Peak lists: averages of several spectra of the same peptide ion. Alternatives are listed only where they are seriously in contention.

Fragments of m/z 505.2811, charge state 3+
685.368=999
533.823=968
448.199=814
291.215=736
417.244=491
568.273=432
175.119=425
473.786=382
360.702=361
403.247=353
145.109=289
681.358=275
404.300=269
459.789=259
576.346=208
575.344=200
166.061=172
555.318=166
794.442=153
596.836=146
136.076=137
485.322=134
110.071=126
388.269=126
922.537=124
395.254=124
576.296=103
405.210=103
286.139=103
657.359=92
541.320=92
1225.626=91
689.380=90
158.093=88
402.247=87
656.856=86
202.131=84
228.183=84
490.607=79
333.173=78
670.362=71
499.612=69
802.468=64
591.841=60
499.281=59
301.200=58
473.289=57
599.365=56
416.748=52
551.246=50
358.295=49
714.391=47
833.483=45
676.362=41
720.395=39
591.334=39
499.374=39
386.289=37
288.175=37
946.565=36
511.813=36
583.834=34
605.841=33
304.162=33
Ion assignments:
mz,ion
175.12,y1+
304.16,y2+
405.21,y3+
568.27,y4+
681.36,y5+
794.44,y6+
533.82,y7++
591.33,y8++
656.86,y9++
202.13,b1+
333.17,b2+
448.20,b3+
720.40,b4+
360.70,b4++
833.48,b5+
417.24,b5++
946.57,b6+
473.79,b6++
555.32,b7++
605.84,b8++
670.36,b9++
158.09,y1-NH3+
551.25,y4-NH3+
596.84,b8-H2O++
499.28,parent-H2O+++
358.30,internal K(itraq4)L-CO
386.29,internal K(itraq4)L
499.37,internal K(itraq4)LI
136.08,Y immonium
145.11,tag ion
499.61,parent-H2O+++ isotope
657.36,y9++ isotope
Shortlist:
* (itraq4)-GMDK(itraq4)LIYTER [0.99]
Mods: an iTRAQ 4-plex tag on the N-terminus and an iTRAQ 4-plex tag on K4; Formula: C61[13C]6H112N16[15N]2O19S; Calculated mass: 1512.8214 Da; Intensity explained: 55%; Backbone bonds with an ion: 9 of 9; Species: Plasmodium falciparum

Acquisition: The sample was taken from Plasmodium falciparum. Note that fragmentation was by HCD.